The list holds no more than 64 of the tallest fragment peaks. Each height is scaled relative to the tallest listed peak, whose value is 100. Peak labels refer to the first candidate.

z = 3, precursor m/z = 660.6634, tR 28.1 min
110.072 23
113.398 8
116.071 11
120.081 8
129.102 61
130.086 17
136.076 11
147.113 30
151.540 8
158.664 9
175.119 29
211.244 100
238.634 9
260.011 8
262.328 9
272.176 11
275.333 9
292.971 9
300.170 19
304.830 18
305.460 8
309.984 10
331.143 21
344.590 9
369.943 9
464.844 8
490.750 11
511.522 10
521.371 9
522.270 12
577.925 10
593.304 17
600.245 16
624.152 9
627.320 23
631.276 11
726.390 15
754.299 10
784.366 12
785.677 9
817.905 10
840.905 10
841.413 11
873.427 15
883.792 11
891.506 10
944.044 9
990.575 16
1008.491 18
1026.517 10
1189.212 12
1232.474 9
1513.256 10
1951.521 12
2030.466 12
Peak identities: 147.11 (y1 +K); 627.32 (y6); 726.39 (y7 +V); 873.43 (y8 +M(ox)); 522.27 (y10²⁺ +AV); 784.37 (y15²⁺); 840.91 (y16²⁺ +L); 300.17 (b2 +IW); 1008.49 (b9); 129.10 (y1-H2O); 130.09 (y1-NH3); 272.18 (a2); 110.07 (immonium H); 841.41 (y16²⁺ isotope)
Possible peptides:
1. IWLHSQDGAVM(ox)VAGHTNK [0.90]
Modifications: oxidation on M11
Mass error: +0.0 ppm
Explained intensity: 34%
Source protein: Cytochrome c biogenesis protein ResB (resB, P35161)
Residues: 493-510
Organism: Bacillus subtilis
Precursor neutral mass: 1978.968 Da
Order not fixed by the main ion series: I1-W2, H4-G8, A13-N17

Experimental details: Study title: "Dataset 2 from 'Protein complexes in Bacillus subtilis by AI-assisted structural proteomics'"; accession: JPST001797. Sample source (organism): Bacillus subtilis subsp. subtilis str. 168. Sample conditions: strain: 168; material: cell debris (insoluble fraction); treatment: in-cell crosslinking with DSSO; fraction: SCX 14. Proteolysis was carried out with trypsin. Spectra from Q Exactive HF.